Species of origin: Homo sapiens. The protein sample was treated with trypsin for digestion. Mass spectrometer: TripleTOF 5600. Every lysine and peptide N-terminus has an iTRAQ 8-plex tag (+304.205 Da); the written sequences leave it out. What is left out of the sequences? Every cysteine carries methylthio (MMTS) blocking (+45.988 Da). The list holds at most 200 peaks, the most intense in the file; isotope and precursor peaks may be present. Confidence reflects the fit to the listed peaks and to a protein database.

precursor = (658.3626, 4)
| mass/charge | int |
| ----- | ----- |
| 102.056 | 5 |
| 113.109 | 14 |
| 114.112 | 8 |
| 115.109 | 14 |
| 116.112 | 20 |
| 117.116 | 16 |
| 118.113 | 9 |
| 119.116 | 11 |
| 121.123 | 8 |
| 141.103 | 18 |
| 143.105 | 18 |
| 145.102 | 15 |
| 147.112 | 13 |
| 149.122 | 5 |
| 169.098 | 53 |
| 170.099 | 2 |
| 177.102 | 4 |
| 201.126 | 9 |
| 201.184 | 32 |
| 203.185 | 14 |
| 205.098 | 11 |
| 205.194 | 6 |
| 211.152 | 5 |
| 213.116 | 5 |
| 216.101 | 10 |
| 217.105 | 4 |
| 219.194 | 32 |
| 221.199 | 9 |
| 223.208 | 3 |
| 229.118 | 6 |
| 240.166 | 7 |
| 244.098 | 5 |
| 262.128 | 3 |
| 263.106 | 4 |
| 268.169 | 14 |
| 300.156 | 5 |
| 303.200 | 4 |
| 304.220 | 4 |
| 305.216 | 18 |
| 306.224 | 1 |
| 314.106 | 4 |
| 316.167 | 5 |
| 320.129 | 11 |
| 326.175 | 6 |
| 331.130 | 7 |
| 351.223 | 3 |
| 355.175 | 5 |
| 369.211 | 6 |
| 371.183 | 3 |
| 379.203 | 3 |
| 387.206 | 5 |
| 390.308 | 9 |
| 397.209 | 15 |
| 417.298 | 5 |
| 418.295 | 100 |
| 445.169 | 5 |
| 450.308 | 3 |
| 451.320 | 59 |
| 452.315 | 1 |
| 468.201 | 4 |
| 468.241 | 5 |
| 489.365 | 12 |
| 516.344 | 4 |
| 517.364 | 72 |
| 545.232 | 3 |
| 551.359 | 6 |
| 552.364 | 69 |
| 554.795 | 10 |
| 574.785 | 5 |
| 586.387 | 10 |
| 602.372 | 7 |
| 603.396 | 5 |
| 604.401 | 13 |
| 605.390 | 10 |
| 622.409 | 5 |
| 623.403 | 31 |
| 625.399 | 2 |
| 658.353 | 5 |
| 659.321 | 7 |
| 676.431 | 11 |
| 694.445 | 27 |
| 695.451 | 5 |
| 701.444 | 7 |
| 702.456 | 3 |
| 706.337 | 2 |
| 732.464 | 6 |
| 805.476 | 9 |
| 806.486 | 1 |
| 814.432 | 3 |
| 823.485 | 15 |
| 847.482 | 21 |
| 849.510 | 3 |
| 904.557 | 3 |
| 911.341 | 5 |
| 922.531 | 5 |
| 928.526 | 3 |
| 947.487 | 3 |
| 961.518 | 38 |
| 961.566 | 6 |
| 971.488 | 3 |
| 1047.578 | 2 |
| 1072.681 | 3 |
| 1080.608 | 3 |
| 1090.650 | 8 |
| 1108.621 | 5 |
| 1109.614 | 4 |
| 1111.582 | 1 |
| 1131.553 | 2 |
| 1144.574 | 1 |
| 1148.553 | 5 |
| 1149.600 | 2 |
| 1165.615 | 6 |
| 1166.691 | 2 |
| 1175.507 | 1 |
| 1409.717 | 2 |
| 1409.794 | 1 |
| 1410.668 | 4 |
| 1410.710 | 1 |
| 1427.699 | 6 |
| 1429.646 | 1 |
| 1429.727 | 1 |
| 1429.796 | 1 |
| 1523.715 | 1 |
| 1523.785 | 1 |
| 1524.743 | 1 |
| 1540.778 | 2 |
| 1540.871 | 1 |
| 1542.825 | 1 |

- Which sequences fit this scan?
  LVSQDNFGFDLPAVEAATK
P(correct): 99%

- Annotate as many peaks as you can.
  102.056 E immonium, 113.109 reporter, 114.112 reporter, 115.109 reporter, 116.112 reporter, 117.116 reporter, 118.113 reporter, 119.116 reporter, 121.123 reporter, 141.103 int. PA-CO, 169.098 int. PA, 177.102 int. FG-CO, 205.098 int. FG, 229.118 int. DL, 268.169 y2-NH3++, 300.156 int. AVE, 303.200 y3-H2O++, 390.308 a1+, 397.209 int. DLPA, 418.295 b1+, 445.169 int. SQDN, 451.320 y1+, 489.365 a2+, 517.364 b2+, 552.364 y2+, 586.387 b3-H2O+, 602.372 y9++, 604.401 b3+, 605.390 y3-H2O+, 623.403 y3+, 676.431 y4-H2O+, 694.445 y4+, 695.451 y4+ 13C, 732.464 b4+, 805.476 y5-H2O+, 806.486 y5-H2O+ 13C, 823.485 y5+, 847.482 b5+, 904.557 y6-H2O+, 961.518 b6+, 1090.650 y8+, 1165.615 b8+, 1409.717 b10-H2O+, 1410.668 b10-NH3+, 1410.710 b10-H2O+ 13C, 1427.699 b10+, 1523.785 b11-NH3+, 1540.778 b11+

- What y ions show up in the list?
  y1, y2, y3, y4, y5, y8 and y9.

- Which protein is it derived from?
  Spectrin beta chain, non-erythrocytic 1 (SPTBN1, Q01082), residues 444 to 462.

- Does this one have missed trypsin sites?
  Missed sites: 0.

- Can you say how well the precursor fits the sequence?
  The error is 0.0 ppm relative to the theoretical m/z of 658.3626.